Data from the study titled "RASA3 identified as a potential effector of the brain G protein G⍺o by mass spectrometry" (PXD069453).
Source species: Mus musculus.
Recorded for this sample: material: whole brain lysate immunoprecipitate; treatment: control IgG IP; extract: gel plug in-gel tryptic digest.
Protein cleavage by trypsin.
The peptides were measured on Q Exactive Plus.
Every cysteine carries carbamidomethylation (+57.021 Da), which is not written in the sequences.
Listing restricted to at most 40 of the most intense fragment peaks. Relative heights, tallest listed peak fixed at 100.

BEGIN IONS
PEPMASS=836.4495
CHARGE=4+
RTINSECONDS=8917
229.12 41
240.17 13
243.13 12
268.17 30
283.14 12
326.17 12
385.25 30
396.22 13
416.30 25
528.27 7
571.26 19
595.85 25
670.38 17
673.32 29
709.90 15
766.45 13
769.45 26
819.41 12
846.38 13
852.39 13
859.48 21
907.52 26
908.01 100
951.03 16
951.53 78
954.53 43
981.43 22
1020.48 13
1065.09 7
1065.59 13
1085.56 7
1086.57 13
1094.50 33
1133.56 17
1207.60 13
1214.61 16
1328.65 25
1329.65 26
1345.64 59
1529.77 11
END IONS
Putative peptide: KIGELEVGQMENISPGQ[+0.9840]IIDEPIRPVNIPR
Confidence in the match: 85%
Modifications: deamidation on Q17
Elemental formula: C146H244N40O47S
Calculated mass: 3341.7653 Da
Error: +1.1 ppm
Backbone bonds with an ion: 13 of 29
Species: Mus musculus
Neutral mass: 3341.769 Da
Order taken from the database: K1-E6, G8-Q9, G16-Q17, I19-D20, E21-N27, I28-R30
Labelled peaks:
385.25 → y3
595.85 → y10++
709.90 → y12++
766.45 → y13++
859.48 → y15++
908.01 → y16++
951.53 → y17++
1065.09 → y19++
670.38 → b6
769.45 → b7
954.53 → b9
1085.56 → b10
1214.61 → b11
1328.65 → b12
229.12 → EV internal
243.13 → EL internal
1065.59 → y19++ isotope
1329.65 → b12 isotope